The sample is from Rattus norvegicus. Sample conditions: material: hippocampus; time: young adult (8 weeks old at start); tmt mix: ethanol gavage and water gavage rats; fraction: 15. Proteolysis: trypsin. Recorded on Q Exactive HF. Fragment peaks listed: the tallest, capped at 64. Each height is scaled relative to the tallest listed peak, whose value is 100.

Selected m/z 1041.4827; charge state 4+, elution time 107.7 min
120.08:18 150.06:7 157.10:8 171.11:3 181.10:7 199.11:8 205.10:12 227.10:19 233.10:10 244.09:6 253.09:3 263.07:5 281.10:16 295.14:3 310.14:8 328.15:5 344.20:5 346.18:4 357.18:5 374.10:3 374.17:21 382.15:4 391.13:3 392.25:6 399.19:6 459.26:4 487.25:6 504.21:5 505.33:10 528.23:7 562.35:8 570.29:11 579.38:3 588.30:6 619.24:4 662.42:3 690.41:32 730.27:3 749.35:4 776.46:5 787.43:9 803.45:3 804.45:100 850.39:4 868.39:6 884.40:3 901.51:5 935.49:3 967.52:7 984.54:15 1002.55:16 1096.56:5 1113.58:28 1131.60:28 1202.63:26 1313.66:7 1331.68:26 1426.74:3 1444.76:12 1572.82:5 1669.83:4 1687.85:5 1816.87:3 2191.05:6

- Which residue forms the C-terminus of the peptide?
  Methionine, written M.

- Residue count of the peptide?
  35 amino acid residues.

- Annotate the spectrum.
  [(804.45, "b5"), (690.41, "b4"), (1113.58, "b8-H2O"), (1131.60, "b8"), (1331.68, "b10"), (1202.63, "b9"), (374.17, "int FPE"), (227.10, "int PE"), (120.08, "immonium F"), (1002.55, "b7"), (281.10, "y2"), (984.54, "b7-H2O"), (1444.76, "b11"), (205.10, "int TM-CO"), (505.33, "b2"), (233.10, "int TM"), (787.43, "b5-NH3"), (562.35, "b3"), (310.14, "int PTE-H2O"), (199.11, "int PT"), (1313.66, "b10-H2O"), (528.23, "int PTEAE"), (150.06, "y1"), (181.10, "int PT-H2O"), (487.25, "int PEFL"), (588.30, "int PEFLT"), (244.09, "int QD"), (392.25, "b1"), (868.39, "y7"), (2191.05, "b17"), (399.19, "int PTEA"), (776.46, "a5"), (504.21, "int LQDM[Oxidation]"), (1687.85, "b13"), (263.07, "int DM[Oxidation]"), (1572.82, "b12"), (328.15, "int PTE"), (357.18, "int LQD"), (901.51, "b6"), (1669.83, "b13-H2O"), (382.15, "y3"), (1816.87, "b14-H2O"), (391.13, "int QDM[Oxidation]"), (1426.74, "b11-H2O"), (662.42, "a4"), (171.11, "int LG")]

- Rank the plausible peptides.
  [TMTpro]-SLGQNPTEAELQDM[Oxidation]INEVDADGNGTIDFPEFLTMM
Assignment confidence: 99%

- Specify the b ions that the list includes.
  b1, b2, b3, b4, b5, b6, b7, b8, b9, b10, b11, b12, b13 and b17.

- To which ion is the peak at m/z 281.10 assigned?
  The peak at m/z 281.10 comes from y2, that is, the last 2 residues (MM), charge 1+.